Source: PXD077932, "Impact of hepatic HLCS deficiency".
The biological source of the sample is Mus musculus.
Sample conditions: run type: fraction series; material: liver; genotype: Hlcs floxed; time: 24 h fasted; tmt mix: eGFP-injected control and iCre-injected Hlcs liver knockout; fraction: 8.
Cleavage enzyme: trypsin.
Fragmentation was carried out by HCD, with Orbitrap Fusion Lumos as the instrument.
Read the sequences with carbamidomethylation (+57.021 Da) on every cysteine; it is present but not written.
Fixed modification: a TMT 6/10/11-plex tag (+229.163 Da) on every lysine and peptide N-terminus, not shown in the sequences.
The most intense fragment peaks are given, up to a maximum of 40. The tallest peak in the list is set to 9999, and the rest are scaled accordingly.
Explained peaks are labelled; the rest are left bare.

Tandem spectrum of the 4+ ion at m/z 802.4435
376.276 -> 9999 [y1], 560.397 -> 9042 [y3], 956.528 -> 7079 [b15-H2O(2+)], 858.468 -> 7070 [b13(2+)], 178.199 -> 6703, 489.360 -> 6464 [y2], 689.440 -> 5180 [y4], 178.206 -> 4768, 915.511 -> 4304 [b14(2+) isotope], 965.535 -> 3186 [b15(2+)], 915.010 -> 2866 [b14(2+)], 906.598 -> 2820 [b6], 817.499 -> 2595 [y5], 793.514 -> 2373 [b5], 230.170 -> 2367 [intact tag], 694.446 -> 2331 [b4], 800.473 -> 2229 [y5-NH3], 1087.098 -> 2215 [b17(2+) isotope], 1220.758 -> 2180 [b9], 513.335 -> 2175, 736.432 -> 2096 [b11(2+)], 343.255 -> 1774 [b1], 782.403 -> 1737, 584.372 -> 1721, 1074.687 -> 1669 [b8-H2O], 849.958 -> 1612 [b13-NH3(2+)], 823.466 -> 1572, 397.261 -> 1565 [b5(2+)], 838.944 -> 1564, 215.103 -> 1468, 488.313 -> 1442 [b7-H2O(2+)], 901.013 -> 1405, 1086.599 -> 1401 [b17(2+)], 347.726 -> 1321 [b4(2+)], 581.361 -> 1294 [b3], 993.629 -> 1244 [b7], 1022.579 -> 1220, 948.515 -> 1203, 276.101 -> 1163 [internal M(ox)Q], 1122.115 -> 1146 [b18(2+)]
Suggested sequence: IHTIVISVQHNEDITLEAM(ox)QEALK 99%
PTMs: oxidation on M19; Monoisotopic mass: 3205.7422 Da; Mass error: +0.8 ppm; Intensity explained: 78%; Cleavages seen: 18 of 23; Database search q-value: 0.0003; Source protein: S-adenosylmethionine synthase isoform type-1 (Mat1a, Q91X83); Protein positions: 201-224; Precursor neutral mass: 3205.745 Da; Order not shown by the fragments: H2-T3, V8-Q9, H10-N11, E12-D13, L16-E17